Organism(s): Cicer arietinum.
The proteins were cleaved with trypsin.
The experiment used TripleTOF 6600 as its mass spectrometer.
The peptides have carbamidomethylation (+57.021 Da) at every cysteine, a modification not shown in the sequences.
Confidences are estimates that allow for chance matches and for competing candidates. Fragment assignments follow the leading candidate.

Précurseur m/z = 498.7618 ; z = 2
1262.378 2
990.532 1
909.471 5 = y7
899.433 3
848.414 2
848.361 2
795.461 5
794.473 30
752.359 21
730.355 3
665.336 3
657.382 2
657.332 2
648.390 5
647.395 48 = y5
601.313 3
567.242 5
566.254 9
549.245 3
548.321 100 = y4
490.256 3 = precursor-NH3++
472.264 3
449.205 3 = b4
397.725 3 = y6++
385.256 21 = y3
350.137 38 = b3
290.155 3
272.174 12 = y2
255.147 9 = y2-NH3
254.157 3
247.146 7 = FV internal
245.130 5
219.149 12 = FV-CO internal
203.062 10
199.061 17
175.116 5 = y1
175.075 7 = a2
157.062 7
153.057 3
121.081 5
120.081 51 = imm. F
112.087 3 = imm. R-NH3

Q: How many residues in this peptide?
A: 8 residues long.

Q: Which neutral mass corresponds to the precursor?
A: Neutral mass: 995.509 Da; formula: (m/z − 1.00728) × 2.

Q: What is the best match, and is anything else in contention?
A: SDFVYLPR
Confidence: high

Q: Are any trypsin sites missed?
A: No.

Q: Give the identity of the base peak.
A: What appears at m/z 548.321 is y4, namely the last 4 residues (YLPR), charge 1+.

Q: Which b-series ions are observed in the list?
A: b3 and b4.